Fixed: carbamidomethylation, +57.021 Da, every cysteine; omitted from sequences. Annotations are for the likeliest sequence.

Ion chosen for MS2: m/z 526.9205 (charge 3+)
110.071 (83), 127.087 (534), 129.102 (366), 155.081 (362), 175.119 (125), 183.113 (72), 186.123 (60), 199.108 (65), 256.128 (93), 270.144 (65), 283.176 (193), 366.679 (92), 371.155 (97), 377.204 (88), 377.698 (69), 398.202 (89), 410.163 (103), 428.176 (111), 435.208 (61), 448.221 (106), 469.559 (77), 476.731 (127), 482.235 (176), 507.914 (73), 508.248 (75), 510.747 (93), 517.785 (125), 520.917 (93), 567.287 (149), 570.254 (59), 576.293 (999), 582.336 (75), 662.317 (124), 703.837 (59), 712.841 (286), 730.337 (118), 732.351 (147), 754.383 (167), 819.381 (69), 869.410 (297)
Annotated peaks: y6 = 582.336, y8 +GD = 754.383, y8++ = 377.698, y9 +N[Deamidated] = 869.410, y9++ = 435.208, y12++ +PGK = 576.293, y14++ +GD = 662.317, y15++ +T = 712.841, y16+++ +P = 507.914, b2 +GP = 155.081, b3 +T = 256.128, b5 +GD = 428.176, y12-H2O++ = 567.287, y15-H2O++ = 703.837, b5-H2O = 410.163, a2 = 127.087, parent-H2O+++ = 520.917, internal GK = 186.123, internal PT = 199.108, internal PGK = 283.176, internal PTGD = 371.155, internal DPGK = 398.202, internal PGKN[Deamidated]GD = 570.254, H immonium = 110.071, y16+++ isotope = 508.248
Best match: GPTGDPGKN[Deamidated]GDKGHAGL
Reliability: very likely
Other contenders: n/a
Elemental formula: C65H103N21O25; Precursor error: -2.4 ppm; Bond coverage: 7 of 16; Protein match: Collagen alpha-2(I) chain (COL1A2, P08123); Residues: 499-515; Stretches of unproven order: G4-D5, P6-K8, G10-D11, K12-L17

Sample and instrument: Species: Homo sapiens. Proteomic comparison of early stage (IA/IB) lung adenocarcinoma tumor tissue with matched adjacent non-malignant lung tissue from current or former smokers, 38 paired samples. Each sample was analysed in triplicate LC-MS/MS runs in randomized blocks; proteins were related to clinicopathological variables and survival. Sample details: material: lung tissue; clinical group: lung adenocarcinoma tumor; method: nanoLC-MS/MS, Q Exactive Plus, data-dependent, label-free. Which fragmentation method? HCD.